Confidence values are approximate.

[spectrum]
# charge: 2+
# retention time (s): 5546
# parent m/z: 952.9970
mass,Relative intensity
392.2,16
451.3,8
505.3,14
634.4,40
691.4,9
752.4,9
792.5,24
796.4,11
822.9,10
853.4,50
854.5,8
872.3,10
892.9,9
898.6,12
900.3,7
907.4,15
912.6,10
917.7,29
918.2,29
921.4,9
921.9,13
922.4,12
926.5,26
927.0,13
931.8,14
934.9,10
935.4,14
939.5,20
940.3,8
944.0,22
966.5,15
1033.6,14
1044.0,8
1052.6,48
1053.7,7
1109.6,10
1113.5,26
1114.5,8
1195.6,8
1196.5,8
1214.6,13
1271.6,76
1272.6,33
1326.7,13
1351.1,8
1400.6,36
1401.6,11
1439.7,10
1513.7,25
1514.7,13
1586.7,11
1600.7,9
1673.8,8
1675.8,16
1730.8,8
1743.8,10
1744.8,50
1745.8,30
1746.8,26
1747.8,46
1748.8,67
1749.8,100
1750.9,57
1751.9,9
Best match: [TMTpro]-SLEGTFLGGC[Carbamidomethyl]LFSGR [0.65]; else [TMTpro]-SLEGTFLGGC[Carbamidomethyl]IFSGR [0.30]
Ion assignments (top candidate): 796.4 = y7+, 853.4 = y8+, 966.5 = y9+, 1113.5 = y10+, 1214.6 = y11+, 1271.6 = y12+, 1400.6 = y13+, 1513.7 = y14+, 392.2 = b1+, 505.3 = b2+, 634.4 = b3+, 691.4 = b4+, 792.5 = b5+, 939.5 = b6+, 1052.6 = b7+, 1109.6 = b8+, 1326.7 = b10+, 1439.7 = b11+, 1586.7 = b12+, 1673.8 = b13+, 1730.8 = b14+, 1196.5 = y11-H2O+, 921.4 = b6-H2O+, 922.4 = b6-NH3+, 944.0 = p-H2O++, 854.5 = y8+ isotope, 1053.7 = b7+ isotope, 1114.5 = y10+ isotope, 1272.6 = y12+ isotope, 1401.6 = y13+ isotope, 1514.7 = y14+ isotope

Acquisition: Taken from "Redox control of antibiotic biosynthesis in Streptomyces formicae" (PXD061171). Organism of origin: Streptomyces formicae. Recorded for this sample: material: whole-cell biomass; medium: SFM agar; time: 5 days growth. enzyme=trypsin. Acquisition details: instrument Orbitrap Eclipse, fragmentation CID. Low-resolution MS/MS; allow 0.5 m/z on fragment masses.